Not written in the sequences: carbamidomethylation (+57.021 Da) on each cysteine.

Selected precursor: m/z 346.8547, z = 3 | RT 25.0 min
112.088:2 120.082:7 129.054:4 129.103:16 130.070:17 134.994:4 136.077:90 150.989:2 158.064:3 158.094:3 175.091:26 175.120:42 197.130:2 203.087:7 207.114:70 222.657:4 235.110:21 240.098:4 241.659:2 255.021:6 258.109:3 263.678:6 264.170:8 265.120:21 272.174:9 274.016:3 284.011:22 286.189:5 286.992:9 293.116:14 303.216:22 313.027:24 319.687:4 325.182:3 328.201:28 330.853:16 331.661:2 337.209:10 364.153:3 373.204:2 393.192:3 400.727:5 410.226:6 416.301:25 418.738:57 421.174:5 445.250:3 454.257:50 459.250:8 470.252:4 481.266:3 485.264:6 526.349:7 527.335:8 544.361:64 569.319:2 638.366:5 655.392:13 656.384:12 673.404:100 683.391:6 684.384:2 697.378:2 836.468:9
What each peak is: 175.120 [y1]; 303.216 [y2]; 416.301 [y3]; 544.361 [y4]; 673.404 [y5]; 337.209 [y5(2+)]; 836.468 [y6]; 418.738 [y6(2+)]; 454.257 [y7(2+)]; 203.087 [b2]; 158.094 [y1-17]; 286.189 [y2-17]; 526.349 [y4-18]; 527.335 [y4-17]; 264.170 [y4-17(2+)]; 655.392 [y5-18]; 656.384 [y5-17]; 328.201 [y5-18(2+)]; 410.226 [y6-17(2+)]; 445.250 [y7-18(2+)]; 175.091 [a2]; 207.114 [int. AY-28]; 235.110 [int. AY]; 240.098 [int. EQ-18]; 258.109 [int. EQ]; 265.120 [int. YE-28]; 293.116 [int. YE]; 364.153 [int. AYE]; 421.174 [int. YEQ]; 112.088 [imm(R-17)]; 136.077 [imm(Y)]
Potential peptides: {"MAYEQIKR": 0.99}
Chemical formula: C45H75N13O13S
Bonds covered: 7 of 7
Measured neutral mass: 1037.542 Da

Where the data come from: Sample source (organism): Homo sapiens. Fragmentation was carried out by HCD.